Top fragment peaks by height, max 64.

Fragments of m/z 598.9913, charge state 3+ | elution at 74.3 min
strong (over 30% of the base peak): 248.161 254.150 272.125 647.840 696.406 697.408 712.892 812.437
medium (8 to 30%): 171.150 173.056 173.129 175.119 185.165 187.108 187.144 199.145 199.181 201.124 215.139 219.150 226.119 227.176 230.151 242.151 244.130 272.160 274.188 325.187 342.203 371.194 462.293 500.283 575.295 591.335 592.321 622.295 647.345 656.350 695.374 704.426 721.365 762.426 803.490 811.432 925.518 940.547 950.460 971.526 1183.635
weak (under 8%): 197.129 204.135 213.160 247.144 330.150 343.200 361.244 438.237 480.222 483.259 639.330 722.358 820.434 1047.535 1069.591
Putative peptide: GDVVLQNEHVIETLTK (99%)
Mods: none; Calculated monoisotopic mass: 1793.9523 Da; Species: Danio rerio; Neutral mass: 1793.952 Da; Order not shown by the fragments: G1-D2, T15-K16
Matched peaks: 173.056: b2 | 230.151: y2-H2O | 244.130: a3 | 248.161: y2 | 272.125: b3 | 342.203: int VIE | 343.200: a4 | 361.244: y3 | 371.194: b4 | 462.293: y4 | 480.222: int NEHV | 591.335: y5 | 592.321: y10++ | 647.345: y11-H2O++ | 647.840: y11-NH3++ | 656.350: y11++ | 704.426: y6 | 712.892: y12++ | 762.426: y13++ | 803.490: y7 | 940.547: y8 | 1069.591: y9 | 1183.635: y10

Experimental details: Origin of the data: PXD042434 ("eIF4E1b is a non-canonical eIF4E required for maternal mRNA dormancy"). Source species: Danio rerio. The study asks how the germline-specific cap-binding protein eIF4E1b stores and represses maternal mRNAs in zebrafish. Interaction partners were identified by anti-GFP immunoprecipitation with mass spectrometry from oocytes and embryos expressing GFP-tagged eIF4E1b or eIF4E1c, with wild-type lysates as bead controls. TMT proteomics of embryo stages and proteomics of mutant gonads were also performed. Enzyme used for proteolysis: trypsin. Peptide fragmentation: HCD.